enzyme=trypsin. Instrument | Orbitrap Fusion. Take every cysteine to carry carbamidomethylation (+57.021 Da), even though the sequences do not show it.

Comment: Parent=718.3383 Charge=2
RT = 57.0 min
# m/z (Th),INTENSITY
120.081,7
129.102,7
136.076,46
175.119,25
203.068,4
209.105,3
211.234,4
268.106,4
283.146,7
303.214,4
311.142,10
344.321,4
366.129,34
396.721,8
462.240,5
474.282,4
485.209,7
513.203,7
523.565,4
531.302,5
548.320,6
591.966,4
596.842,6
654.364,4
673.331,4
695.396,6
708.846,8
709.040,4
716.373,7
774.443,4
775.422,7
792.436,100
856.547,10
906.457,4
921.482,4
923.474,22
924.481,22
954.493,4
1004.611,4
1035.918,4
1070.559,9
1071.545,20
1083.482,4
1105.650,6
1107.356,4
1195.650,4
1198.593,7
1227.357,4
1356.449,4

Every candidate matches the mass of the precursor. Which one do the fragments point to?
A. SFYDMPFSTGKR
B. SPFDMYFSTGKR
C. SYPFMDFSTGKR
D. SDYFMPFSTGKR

SDYFMPFSTGKR, choice D. A count of matched b and y ions gives 9 for A, 4 for B, 4 for C and 12 for D.

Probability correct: 99%
Assigned peaks: 120.081 -> Imm-F, 136.076 -> Imm-Y, 175.119 -> y1, 203.068 -> b2, 283.146 -> internal YF-CO, 303.214 -> y2, 311.142 -> internal YF, 366.129 -> b3, 396.721 -> y7++, 462.240 -> y8++, 513.203 -> b4, 548.320 -> y5, 695.396 -> y6, 775.422 -> y7-NH3, 792.436 -> y7, 906.457 -> y8-NH3, 923.474 -> y8, 924.481 -> y8 isotope, 1070.559 -> y9